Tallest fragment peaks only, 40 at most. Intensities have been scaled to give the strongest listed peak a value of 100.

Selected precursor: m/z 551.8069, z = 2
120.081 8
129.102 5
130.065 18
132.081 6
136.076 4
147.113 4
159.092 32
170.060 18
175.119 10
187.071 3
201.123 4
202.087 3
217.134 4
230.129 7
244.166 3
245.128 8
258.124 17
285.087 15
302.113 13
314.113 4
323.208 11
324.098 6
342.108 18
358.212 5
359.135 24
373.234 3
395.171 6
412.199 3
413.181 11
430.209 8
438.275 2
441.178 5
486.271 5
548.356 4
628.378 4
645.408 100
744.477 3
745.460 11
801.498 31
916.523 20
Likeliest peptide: WDGVPFILR, 0.99
Modified residues: none
Mass error: +1.9 ppm
Bonds covered: 6 of 8
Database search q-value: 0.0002
Protein match: Glucose-6-phosphate 1-dehydrogenase (G6PD, P11413)
Position in protein: 349-357
Observed mass: 1101.599 Da
Order not shown by the fragments: F6-L8
Fragment annotation: 120.081 (F immonium), 159.092 (W immonium), 175.119 (y1), 217.134 (PF-CO internal), 245.128 (PF internal), 302.113 (b2), 323.208 (y5²⁺), 358.212 (PFI internal), 359.135 (b3), 548.356 (y4), 628.378 (y5-NH3), 645.408 (y5), 744.477 (y6), 801.498 (y7), 916.523 (y8)

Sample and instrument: Species: Homo sapiens. Sample details: strain: LX-2; material: hepatic stellate cell lysate (in vitro labeling); comparison: 10 µM DP-PT probe versus no-probe control. The protease here was trypsin. Recorded with HCD fragmentation (instrument: Q Exactive).